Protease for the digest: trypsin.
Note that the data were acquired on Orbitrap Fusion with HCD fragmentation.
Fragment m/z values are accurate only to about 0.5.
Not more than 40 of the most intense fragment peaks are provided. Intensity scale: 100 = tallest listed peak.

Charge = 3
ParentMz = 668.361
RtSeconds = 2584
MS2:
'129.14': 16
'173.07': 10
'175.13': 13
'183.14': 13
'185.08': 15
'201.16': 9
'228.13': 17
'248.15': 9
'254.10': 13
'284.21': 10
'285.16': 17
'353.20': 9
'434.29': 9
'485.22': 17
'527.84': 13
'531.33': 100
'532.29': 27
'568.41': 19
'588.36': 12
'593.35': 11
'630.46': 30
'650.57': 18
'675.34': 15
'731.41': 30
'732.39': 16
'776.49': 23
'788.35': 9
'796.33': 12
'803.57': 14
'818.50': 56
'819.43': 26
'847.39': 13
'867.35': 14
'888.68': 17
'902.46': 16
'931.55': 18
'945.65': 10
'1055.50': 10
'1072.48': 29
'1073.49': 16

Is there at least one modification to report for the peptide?
Nope.

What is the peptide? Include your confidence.
LNGISKGADSELSTVPSVTK
Confidence: firm
Lower-ranked matches: n/a

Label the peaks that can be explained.
129.14 y1-18, 228.13 b2, 248.15 y2, 285.16 b3, 434.29 y4, 485.22 b5, 527.84 b11-18^2+, 531.33 y5, 532.29 y5 13C, 593.35 b12^2+, 630.46 y6, 731.41 y7, 732.39 y7 13C, 776.49 b16-18^2+, 803.57 y16^2+, 818.50 y8, 819.43 y8 13C, 888.68 y18^2+, 931.55 y9, 945.65 y19^2+, 1055.50 b11-17, 1072.48 b11, 1073.49 b11 13C

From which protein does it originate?
28S rRNA (cytosine(4447)-C(5))-methyltransferase (NOP2, P46087), residues 650 to 669.